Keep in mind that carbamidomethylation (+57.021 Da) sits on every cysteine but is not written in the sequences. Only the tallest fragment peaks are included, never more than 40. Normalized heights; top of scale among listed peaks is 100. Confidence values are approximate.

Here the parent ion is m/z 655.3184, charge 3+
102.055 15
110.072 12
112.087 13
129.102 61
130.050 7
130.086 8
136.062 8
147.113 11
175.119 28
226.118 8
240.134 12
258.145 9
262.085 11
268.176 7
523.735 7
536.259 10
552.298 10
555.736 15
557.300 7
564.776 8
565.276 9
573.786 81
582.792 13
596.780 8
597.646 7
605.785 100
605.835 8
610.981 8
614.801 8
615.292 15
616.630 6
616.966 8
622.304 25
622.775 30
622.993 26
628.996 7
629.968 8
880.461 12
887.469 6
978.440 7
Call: not identified
Observed mass: 1962.933 Da

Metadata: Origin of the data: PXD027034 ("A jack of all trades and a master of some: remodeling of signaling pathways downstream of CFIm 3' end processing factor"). The sample derives from Homo sapiens. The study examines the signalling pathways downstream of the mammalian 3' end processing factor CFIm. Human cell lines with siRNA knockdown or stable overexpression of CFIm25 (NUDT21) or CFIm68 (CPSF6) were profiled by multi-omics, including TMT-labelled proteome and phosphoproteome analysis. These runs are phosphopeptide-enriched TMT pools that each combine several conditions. Sample conditions: material: cultured cells (cell line). Measured on Q Exactive HF.